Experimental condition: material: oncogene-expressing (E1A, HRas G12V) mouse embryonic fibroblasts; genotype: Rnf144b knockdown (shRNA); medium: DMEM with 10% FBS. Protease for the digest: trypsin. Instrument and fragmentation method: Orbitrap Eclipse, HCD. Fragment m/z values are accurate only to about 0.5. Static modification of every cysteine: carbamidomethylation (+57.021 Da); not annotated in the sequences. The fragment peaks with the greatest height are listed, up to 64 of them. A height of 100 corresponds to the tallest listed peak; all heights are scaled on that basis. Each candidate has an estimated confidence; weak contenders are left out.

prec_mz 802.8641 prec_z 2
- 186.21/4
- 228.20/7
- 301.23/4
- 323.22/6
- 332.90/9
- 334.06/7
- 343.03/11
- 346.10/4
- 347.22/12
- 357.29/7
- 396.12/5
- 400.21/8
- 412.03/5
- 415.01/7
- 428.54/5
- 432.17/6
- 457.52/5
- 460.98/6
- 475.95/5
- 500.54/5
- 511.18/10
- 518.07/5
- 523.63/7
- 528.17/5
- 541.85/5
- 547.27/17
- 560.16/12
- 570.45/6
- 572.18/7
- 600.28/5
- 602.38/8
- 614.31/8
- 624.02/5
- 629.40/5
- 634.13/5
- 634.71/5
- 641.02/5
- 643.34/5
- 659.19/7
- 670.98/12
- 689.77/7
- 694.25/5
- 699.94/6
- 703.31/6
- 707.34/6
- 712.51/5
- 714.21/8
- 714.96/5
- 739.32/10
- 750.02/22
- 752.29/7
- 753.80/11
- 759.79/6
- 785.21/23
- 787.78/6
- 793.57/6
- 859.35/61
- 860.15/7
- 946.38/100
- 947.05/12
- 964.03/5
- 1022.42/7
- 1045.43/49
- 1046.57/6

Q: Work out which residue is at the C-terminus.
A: That is lysine (K).

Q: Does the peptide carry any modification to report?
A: Nope.

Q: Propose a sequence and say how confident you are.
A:
1) GAVDGCVSGPASAEAEK [99%]

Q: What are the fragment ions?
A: 228.20 = b3 | 343.03 = b4 | 347.22 = y3 | 400.21 = b5 | 547.27 = y5 | 560.16 = b6 | 634.13 = y6 | 659.19 = b7 | 739.32 = y15^2 | 785.21 = b9-H2O | 859.35 = y9 | 860.15 = y9 13C | 946.38 = y10 | 1045.43 = y11 | 1046.57 = y11 13C

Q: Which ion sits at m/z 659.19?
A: At m/z 659.19: b7, corresponding to the first 7 residues (GAVDGCV), charge 1+.

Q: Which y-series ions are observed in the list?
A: y3, y5, y6, y9, y10, y11 and y15.

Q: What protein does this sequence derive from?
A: Synergin gamma (Synrg, Q5SV85), residues 245 to 261.

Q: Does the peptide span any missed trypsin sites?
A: No missed cleavages.